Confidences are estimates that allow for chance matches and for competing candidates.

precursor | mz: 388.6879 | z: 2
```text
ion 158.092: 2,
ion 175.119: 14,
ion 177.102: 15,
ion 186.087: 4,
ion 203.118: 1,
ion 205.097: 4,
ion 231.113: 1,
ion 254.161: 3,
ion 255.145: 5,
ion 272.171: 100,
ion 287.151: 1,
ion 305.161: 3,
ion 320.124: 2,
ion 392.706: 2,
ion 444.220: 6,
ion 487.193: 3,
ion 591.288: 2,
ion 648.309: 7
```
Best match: GAGFGDPR
Probability correct: 99%
PTMs: none | Mass error: -0.1 ppm | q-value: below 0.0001 | Protein: Arsenite methyltransferase (SPO2690, Q5LQ06) | Protein positions: 214-221 | Observed mass: 775.361 Da | Residues whose order the peaks leave open: G1-A2, G5-D6
Labelled peaks: 175.119 -> y(1)+ +R | 272.171 -> y(2)+ +P | 444.220 -> y(4)+ +GD | 591.288 -> y(5)+ +F | 648.309 -> y(6)+ +G | 186.087 -> b(3)+ +GAG | 254.161 -> y(2)-H2O+ | 255.145 -> y(2)-NH3+ | 487.193 -> b(6)-H2O+ | 158.092 -> a(3)+ | 177.102 -> int GF-CO | 205.097 -> int GF | 320.124 -> int FGD

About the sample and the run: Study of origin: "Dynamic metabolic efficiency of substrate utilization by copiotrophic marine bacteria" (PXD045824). Species listed for the study: Alteromonas macleodii and Ruegeria pomeroyi DSS-3. Two copiotrophic marine bacteria, Ruegeria pomeroyi DSS-3 and Alteromonas macleodii MIT1002, were grown in batch culture on glucose, acetate, or both at equal carbon equivalents. Growth, uptake, respiration and gene and protein expression were followed through the growth cycle to understand determinants of bacterial growth and carbon use efficiency. Proteomes of biological triplicates were measured by label-free LC-MS/MS. The sample: strain: DSS-3; material: cells; medium: glucose + acetate. Cleavage enzyme: trypsin. Which instrument? Orbitrap Fusion.